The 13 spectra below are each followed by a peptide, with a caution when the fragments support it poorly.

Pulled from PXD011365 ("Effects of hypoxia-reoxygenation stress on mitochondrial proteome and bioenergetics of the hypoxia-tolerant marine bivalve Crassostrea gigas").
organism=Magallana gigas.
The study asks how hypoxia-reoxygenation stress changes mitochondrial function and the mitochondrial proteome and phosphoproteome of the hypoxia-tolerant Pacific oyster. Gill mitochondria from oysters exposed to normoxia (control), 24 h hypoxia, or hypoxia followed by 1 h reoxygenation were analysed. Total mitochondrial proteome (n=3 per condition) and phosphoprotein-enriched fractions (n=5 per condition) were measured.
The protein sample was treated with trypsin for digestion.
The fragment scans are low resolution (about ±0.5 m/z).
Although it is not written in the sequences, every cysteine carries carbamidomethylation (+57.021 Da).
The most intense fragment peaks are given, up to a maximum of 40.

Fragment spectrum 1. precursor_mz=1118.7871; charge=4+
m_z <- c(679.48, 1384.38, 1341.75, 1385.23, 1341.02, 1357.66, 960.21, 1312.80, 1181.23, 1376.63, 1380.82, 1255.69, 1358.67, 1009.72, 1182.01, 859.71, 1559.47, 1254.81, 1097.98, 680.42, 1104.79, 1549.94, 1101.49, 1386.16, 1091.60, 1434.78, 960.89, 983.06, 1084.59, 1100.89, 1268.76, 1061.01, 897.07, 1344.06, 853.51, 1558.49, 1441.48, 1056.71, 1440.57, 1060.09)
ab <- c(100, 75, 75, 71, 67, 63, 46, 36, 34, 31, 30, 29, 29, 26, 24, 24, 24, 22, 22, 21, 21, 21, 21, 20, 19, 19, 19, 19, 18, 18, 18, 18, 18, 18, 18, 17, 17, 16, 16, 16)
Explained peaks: 1357.66 -> y11 | 679.48 -> y11++ | 960.21 -> y16++ | 1009.72 -> y17++ +V | 1060.09 -> y18++ +T | 1181.23 -> y20++ +LE | 1254.81 -> y21++ +F | 1341.02 -> y23++ +GD | 1384.38 -> y24++ +S | 1440.57 -> y25++ +L | 960.89 -> y25+++ | 1376.63 -> b12 | 853.51 -> b15++ +SEL | 897.07 -> b16++ +S | 983.06 -> b18++ +GD | 1056.71 -> b19++ +F | 1558.49 -> b28++ | 1268.76 -> b23-H2O++
Best candidate: TAYGEDLIERLDSELSGDFLETVMALFVPPAHYDAWCIK (high)
Molecular formula: C203H303N47O63S2

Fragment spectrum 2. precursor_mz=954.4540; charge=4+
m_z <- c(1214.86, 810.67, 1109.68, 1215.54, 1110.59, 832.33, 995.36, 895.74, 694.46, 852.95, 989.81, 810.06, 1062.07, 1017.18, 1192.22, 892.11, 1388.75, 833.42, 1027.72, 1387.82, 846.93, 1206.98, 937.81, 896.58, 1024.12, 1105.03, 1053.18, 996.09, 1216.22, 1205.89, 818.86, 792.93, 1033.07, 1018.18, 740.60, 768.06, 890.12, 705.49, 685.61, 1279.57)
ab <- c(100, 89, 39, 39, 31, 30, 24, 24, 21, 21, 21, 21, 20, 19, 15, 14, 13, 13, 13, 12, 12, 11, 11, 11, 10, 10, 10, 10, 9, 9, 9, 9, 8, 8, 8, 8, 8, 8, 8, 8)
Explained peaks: 768.06 -> y15++ | 1017.18 -> y19++ | 1109.68 -> y21++ +NA | 1214.86 -> y23++ +PI | 852.95 -> y24+++ +Q | 995.36 -> y28+++ | 1033.07 -> y29+++ +L | 1062.07 -> y30+++ +S | 832.33 -> b7 | 1387.82 -> b12 | 895.74 -> y25+++ or y17++ | 1388.75 -> b26-H2O++ or y13-H2O | 833.42 -> b7 M+1
Best candidate: FLDQQSLGNQQQPINANQQQAGGNVDTMNAAEKEK (high)
Molecular formula: C157H252N50O59S

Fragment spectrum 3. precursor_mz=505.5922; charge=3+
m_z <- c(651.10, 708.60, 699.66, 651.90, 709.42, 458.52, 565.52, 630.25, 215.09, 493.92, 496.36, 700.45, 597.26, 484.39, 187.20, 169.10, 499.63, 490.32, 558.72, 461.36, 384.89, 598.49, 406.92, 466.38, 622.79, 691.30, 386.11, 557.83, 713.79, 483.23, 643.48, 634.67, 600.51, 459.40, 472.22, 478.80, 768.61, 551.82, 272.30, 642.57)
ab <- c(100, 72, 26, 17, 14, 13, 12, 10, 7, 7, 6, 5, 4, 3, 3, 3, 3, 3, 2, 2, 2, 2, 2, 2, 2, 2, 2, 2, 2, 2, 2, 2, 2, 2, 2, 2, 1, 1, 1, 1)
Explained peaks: 461.36 -> y4 | 384.89 -> y7++ +AVH | 458.52 -> y8++ +F | 565.52 -> y10++ +DV | 651.10 -> y12++ +GN | 708.60 -> y13++ +D | 215.09 -> b2 +VD | 699.66 -> y13-H2O++ | 187.20 -> a2
Best candidate: VDGNDVFAVHNVTK (very high)
Molecular formula: C66H103N19O22

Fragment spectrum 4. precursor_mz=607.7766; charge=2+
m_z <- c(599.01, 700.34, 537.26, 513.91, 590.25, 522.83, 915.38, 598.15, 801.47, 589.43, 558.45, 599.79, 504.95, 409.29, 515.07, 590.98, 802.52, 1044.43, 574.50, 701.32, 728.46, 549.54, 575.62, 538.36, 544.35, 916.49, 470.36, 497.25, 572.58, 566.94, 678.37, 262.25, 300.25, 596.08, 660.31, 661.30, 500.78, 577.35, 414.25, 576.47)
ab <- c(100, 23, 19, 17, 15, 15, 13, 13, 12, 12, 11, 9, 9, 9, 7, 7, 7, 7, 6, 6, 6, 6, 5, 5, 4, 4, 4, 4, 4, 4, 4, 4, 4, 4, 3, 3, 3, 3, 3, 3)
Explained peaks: 262.25 -> y2 +SR | 409.29 -> y3 +M(+15.99) | 537.26 -> y4 +Q | 700.34 -> y5 +Y | 801.47 -> y6 +T | 915.38 -> y7 +N | 1044.43 -> y8 +E | 522.83 -> y8++ | 558.45 -> y9++ +A | 300.25 -> b3 +VAE | 414.25 -> b4 +N | 678.37 -> b6 +TY | 513.91 -> y8-H2O++ | 497.25 -> b5-H2O | 660.31 -> b6-H2O | 599.01 -> prec-H2O++ | 538.36 -> y4 M+1 | 701.32 -> y5 M+1 | 802.52 -> y6 M+1 | 916.49 -> y7 M+1
Best candidate: VAENTYQM(+15.99)SR (very high)
Molecular formula: C49H79N15O19S

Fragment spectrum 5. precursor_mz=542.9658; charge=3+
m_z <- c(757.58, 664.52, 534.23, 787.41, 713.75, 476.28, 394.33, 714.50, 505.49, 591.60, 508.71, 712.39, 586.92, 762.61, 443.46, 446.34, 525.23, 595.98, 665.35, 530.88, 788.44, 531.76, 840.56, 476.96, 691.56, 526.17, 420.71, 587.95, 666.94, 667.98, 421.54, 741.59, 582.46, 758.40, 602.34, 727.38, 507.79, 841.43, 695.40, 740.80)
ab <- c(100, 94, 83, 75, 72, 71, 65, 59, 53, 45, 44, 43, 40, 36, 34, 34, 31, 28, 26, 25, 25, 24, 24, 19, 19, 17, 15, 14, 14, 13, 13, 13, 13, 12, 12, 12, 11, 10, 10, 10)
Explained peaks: 446.34 -> y4 | 787.41 -> y7 +PED | 394.33 -> y7++ | 595.98 -> y10++ +QFK | 664.52 -> y11++ +H | 443.46 -> y11+++ | 713.75 -> y12++ +V | 757.58 -> y13++ +S | 505.49 -> y13+++ | 712.39 -> b6 | 840.56 -> b7 +K | 420.71 -> b7++ | 534.23 -> b9++ +PE | 591.60 -> b10++ +D | 691.56 -> b12++ +IS | 740.80 -> b13++ +V | 695.40 -> b6-NH3 | 582.46 -> b10-H2O++ | 788.44 -> y7 M+1 | 841.43 -> b7 M+1
Best candidate: LSVHQFKPEDISVK (very high)
Molecular formula: C74H119N19O22

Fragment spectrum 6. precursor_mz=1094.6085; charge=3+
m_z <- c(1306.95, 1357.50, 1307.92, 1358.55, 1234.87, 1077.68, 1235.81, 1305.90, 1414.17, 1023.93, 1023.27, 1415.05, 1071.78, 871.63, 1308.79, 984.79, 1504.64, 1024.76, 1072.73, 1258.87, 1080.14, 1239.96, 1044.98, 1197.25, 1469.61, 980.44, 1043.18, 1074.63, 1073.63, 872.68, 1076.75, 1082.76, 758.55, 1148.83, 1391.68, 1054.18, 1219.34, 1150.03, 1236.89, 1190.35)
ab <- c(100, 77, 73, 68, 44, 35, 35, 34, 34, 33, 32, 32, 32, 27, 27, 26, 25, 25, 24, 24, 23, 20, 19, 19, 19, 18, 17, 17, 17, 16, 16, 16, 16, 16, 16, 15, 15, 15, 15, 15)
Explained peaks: 758.55 -> y7 | 871.63 -> y8 +I | 984.79 -> y9 +L | 1071.78 -> y10 +S | 1234.87 -> y11 +Y | 1305.90 -> y12 +A | 1306.95 -> y23++ | 1357.50 -> y24++ +T | 1414.17 -> y25++ +I | 1391.68 -> b25++ | 1504.64 -> b27++ +LI | 1197.25 -> b21-H2O++ | 872.68 -> y8 M+1 | 1072.73 -> y10 M+1 | 1235.81 -> y11 M+1
Best candidate: DVLQITPHEIKDTLIEMAYSLIEAGLIKK (high)
Molecular formula: C149H249N35O45S

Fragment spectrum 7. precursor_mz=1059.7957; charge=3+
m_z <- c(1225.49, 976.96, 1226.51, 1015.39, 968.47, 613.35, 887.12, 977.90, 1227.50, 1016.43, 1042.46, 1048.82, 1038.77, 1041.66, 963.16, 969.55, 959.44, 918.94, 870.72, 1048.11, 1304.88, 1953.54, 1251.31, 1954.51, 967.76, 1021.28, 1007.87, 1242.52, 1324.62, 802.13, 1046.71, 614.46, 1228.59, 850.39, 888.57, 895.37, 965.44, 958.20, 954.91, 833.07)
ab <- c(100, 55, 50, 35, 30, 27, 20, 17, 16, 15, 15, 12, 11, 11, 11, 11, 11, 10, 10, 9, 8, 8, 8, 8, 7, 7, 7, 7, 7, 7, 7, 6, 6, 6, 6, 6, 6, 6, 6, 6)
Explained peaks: 887.12 -> y7 | 1015.39 -> y8 +Q | 1225.49 -> y10 +PL | 613.35 -> y10++ | 1324.62 -> y11 +V | 850.39 -> b7 | 965.44 -> b8 +D | 1242.52 -> b10 +YN | 870.72 -> b14++ | 976.96 -> b16++ +NV | 959.44 -> y16-H2O++ | 1016.43 -> y8 M+1 | 1226.51 -> y10 M+1
Best candidate: YSQKDDLDYNGYNYNVPLQM(+15.99)YDNNSK (high)
Molecular formula: C138H197N35O50S

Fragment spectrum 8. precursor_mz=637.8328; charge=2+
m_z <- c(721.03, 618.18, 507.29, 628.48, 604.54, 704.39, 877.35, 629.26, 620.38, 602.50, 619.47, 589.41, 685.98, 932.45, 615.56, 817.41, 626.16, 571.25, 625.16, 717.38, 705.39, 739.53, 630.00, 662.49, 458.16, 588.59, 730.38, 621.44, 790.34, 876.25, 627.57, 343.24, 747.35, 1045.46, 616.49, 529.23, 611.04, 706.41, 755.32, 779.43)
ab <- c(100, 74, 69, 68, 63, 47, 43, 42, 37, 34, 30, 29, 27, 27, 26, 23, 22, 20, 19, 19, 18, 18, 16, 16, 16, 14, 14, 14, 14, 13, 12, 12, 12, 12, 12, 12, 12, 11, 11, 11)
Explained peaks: 704.39 -> y7 | 817.41 -> y8 +L | 932.45 -> y9 +D | 1045.46 -> y10 +L | 343.24 -> b3 +NDL | 458.16 -> b4 +D | 571.25 -> b5 +L | 628.48 -> prec-H2O++ | 705.39 -> y7 M+1
Best candidate: NDLDLGQTAVTK (high)
Molecular formula: C53H91N15O21

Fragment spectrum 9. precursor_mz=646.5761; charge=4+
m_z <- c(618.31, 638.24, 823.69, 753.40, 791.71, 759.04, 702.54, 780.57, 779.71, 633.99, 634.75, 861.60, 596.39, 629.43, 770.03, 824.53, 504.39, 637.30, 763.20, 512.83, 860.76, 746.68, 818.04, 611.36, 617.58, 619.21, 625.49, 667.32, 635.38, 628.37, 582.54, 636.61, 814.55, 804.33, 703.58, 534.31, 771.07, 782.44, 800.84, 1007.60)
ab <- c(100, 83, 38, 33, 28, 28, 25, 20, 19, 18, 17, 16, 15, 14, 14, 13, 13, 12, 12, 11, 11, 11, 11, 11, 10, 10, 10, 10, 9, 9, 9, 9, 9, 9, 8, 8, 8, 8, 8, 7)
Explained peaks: 596.39 -> y5 | 702.54 -> y12++ | 759.04 -> y13++ +L | 823.69 -> y14++ +E | 753.40 -> y20+++ | 534.31 -> b10++ | 638.24 -> b12-H2O++ | 667.32 -> y6 or b6 | 780.57 -> b14++ or y7
Best candidate: NPDSRPTAVELLEHPFIAGYDNK (very high)
Molecular formula: C115H175N31O37

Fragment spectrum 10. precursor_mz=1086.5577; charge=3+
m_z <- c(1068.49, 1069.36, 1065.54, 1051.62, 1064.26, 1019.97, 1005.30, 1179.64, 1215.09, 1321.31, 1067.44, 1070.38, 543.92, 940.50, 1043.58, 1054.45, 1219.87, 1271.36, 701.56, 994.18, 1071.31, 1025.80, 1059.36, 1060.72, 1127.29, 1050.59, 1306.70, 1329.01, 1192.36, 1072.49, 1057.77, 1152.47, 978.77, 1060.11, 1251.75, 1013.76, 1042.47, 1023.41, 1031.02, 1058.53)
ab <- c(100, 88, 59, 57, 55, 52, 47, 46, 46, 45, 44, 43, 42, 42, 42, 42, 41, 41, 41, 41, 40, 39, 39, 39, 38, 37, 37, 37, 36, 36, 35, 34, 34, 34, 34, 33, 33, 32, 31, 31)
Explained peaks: 1306.70 -> y12 | 1019.97 -> y18++ | 701.56 -> b6 | 1219.87 -> b10 | 1005.30 -> b17++
Best candidate: NNFVLIYEILDEILDFGYPQNTDTGILK (low)

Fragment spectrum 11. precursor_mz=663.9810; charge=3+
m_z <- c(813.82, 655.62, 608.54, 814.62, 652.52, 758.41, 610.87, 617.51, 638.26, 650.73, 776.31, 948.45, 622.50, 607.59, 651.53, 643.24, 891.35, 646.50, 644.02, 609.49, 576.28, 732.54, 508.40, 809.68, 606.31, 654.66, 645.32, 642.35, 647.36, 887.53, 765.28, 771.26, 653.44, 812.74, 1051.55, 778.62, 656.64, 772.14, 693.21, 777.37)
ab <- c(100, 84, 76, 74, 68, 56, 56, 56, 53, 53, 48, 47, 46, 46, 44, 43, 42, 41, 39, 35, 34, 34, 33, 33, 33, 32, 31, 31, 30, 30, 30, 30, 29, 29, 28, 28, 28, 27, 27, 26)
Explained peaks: 576.28 -> y5 | 776.31 -> y7 +IS | 891.35 -> y8 +D | 948.45 -> y9 +G | 758.41 -> b6 | 777.37 -> y7 M+1
Best candidate: AKWDAWNGLGDISQDDAK (high)
Molecular formula: C87H128N24O30

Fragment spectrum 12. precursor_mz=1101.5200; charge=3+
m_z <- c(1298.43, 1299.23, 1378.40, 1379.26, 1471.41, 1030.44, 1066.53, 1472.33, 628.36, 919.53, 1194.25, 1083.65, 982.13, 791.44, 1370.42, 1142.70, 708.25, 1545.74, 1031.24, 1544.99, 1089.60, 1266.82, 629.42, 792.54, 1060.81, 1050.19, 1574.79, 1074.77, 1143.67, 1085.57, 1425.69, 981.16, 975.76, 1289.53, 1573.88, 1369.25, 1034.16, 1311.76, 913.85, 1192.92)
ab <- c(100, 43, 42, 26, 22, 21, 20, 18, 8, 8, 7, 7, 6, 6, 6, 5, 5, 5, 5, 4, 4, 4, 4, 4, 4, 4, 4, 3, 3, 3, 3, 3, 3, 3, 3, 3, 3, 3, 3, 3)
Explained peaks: 1050.19 -> y18++ | 1142.70 -> y20++ +NA | 1298.43 -> y23++ +PIT | 1378.40 -> y24++ +C | 1471.41 -> y25++ +W | 1544.99 -> y26++ +F | 1030.44 -> y26+++ | 708.25 -> b5
Best candidate: TLFWCPITNAGSEGYLEM(+15.99)TPEEELKWGK (high)
Molecular formula: C149H220N34O47S2

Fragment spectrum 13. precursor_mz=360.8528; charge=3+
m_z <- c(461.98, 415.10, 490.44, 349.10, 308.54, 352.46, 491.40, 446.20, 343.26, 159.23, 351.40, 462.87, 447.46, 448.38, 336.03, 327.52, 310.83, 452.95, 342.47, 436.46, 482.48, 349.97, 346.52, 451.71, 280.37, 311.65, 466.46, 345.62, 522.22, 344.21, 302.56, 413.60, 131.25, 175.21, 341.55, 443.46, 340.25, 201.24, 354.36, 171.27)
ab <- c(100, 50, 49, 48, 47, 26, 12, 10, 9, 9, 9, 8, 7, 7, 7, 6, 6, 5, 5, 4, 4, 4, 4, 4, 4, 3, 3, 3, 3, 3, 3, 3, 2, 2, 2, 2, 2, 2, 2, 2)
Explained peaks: 175.21 -> y1 +R | 446.20 -> y4 +SSP | 349.10 -> y6++ +HI | 461.98 -> y8++ +PE | 308.54 -> y8+++ | 490.44 -> y9++ +G | 159.23 -> b2 +TG | 522.22 -> b5 +PEH
Best candidate: TGPEHISSPR (very high)
Molecular formula: C45H73N15O16